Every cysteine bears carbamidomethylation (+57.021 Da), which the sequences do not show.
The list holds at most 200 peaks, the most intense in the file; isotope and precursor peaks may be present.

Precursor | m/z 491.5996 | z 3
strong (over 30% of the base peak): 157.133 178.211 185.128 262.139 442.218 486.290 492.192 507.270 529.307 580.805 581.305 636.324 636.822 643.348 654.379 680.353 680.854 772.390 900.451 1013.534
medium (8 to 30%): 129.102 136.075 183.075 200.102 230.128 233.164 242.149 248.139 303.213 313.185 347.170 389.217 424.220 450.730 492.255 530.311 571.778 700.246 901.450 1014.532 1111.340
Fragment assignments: 636.324 = y10-NH3++; 529.307 = y4; 157.133 = a2; 680.353 = y11++; 185.128 = b2; 900.451 = y7; 580.805 = y9++; 507.270 = y8++; 581.305 = y9++ iso1; 636.822 = y10-NH3++ iso1; 643.348 = y5; 680.854 = y11++ iso1; 772.390 = y6; 1013.534 = y8; 442.218 = y7-NH3++; 901.450 = y7 iso1; 129.102 = y1-H2O; 200.102 = internal AQ; 450.730 = y7++; 347.170 = internal AQF; 389.217 = internal QFL; 530.311 = y4 iso1; 1014.532 = y8 iso1; 303.213 = y2; 242.149 = internal LQ; 313.185 = b3
Peptide candidates:
1. LAQFLQENPERK	secure, 99%
Modified residues: none; Formula: C65H105N19O20; Precursor error: -0.9 ppm; Explained intensity: 71%; Order not shown by the fragments: P9-E10, R11-K12

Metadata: The peptides result from digestion with trypsin. Note that the data were acquired on Orbitrap Fusion Lumos with HCD fragmentation.